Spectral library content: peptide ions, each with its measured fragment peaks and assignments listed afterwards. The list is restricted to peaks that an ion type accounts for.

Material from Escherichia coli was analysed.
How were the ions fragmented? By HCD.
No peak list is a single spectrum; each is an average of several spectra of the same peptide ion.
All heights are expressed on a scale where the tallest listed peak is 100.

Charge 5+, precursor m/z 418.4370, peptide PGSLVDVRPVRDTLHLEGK
147.113	55	y1
155.082	33	b2
186.125	29	y2-H2O
187.109	25	y2-NH3
204.135	100	y2
223.636	10	y4^2
224.104	15	b3-H2O
240.135	23	internal GSL-H2O
242.114	54	b3
258.146	12	internal GSL
315.168	87	y3-H2O
327.204	26	a4
333.178	39	y3
337.187	31	b4-H2O
355.199	27	b4
446.264	45	y4
464.931	24	b13^3
507.298	89	y13^3
545.641	19	y14^3
548.308	13	b15^3
548.643	16	b15^3 M+1
551.283	13	b6-H2O
569.296	42	b6
578.663	70	y15^3
584.331	9	y10^2
616.357	64	y16^3
645.365	25	y17^3
744.922	15	b14-NH3^2
ID confidence: very strong, 99%